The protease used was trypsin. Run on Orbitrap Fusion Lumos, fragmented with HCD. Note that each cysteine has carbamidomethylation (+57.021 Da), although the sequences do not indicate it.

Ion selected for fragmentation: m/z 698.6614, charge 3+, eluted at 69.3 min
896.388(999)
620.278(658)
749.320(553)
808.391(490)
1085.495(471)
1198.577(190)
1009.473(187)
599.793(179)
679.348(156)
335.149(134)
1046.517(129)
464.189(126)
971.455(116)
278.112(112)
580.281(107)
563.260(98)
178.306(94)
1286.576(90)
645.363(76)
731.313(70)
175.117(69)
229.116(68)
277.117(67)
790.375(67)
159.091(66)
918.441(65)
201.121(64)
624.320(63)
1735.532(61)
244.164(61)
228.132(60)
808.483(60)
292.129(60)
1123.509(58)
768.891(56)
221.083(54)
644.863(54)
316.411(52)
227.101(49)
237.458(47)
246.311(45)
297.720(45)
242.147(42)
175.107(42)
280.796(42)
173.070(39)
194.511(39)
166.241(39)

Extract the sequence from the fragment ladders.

Precursor (3+) at m/z 698.6614: neutral mass 2092.962 Da.

With water plus a proton (19.018) as the starting point, the y ladder from the C-terminus reads:
y1 175.117: +156.099 = R
y2 335.149: +160.032 = C(+57.02)
y3 464.189: +129.040 = E
y4 563.260: +99.071 = V
y5 620.278: +57.018 = G
y6 749.320: +129.042 = E
y7 896.388: +147.068 = F
y8 1009.473: +113.085 = L/I
y9 1123.509: +114.036 = N
y10 1286.576: +163.067 = Y
Last y ion to MH+: 807.39 = a gap, left open

b ions, from the N-terminus, starting at a proton (1.007):
b? 580.281: +579.274 = a gap, left open
b? 679.348: +99.067 = V
b? 808.391: +129.043 = E
b? 971.455: +163.064 = Y
b? 1085.495: +114.040 = N
b? 1198.577: +113.082 = L/I

Together the steps give [579.274]VEYNLFEGVECR, with each open stretch written as its mass. L is written for L/I.

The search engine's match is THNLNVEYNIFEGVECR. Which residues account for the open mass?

The gap of 579.274 is THNLN, calculated 579.277.
The peptide's calculated mass is 2092.964 Da.

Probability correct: 99%
What each peak is:
y1	175.117
internal VE-28	201.121
internal NL	228.132
internal VE	229.116
internal FE	277.117
internal YN	278.112
y2	335.149
y3	464.189
y4	563.260
b5	580.281
b10^2	599.793
y5	620.278
b6	679.348
y6-18	731.313
y6	749.320
b7-18	790.375
b7	808.391
y7	896.388
b8	971.455
y8	1009.473
b9	1085.495
y9	1123.509
b10	1198.577
y10	1286.576